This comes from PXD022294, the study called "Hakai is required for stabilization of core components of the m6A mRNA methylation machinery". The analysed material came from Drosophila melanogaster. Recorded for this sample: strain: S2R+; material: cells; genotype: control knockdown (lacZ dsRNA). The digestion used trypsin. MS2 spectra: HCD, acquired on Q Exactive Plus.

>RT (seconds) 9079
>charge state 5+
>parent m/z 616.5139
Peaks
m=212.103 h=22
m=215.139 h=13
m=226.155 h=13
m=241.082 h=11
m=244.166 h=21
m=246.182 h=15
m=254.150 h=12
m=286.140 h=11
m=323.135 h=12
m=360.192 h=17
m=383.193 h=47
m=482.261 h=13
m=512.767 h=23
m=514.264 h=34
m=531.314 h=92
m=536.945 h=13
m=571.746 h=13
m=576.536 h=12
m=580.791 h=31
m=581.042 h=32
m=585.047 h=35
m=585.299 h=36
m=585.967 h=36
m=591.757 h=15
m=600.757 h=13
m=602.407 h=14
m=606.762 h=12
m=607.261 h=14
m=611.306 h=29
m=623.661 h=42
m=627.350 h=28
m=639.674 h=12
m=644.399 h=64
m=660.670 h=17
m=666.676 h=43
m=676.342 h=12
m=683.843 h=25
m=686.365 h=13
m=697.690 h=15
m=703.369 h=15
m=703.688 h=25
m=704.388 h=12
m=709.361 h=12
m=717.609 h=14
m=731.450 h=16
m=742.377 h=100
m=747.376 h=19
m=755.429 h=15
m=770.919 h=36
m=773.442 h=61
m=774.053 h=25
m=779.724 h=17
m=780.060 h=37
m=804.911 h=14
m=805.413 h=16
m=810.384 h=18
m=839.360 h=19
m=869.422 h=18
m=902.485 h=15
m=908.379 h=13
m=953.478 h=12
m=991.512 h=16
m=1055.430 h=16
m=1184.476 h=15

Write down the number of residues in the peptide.
Number of residues: 26.

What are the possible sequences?
VPYPGIDPNQELFNKLNDGYRM[+15.9949]EKPK
Conf.: 99%

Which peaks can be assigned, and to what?
mz,ion
226.155,y2-H2O+
244.166,y2+
286.140,internal GID
360.192,b3+
383.193,internal PGID
512.767,y8++
514.264,b5+
536.945,y13+++
585.967,y14+++
623.661,y15+++
627.350,b6+
666.676,y16+++
683.843,y11++
709.361,y17+++
742.377,b7+
747.376,y18+++
779.724,y19+++
780.060,y19+++ M+1
804.911,y13++
805.413,y13++ M+1
953.478,b9+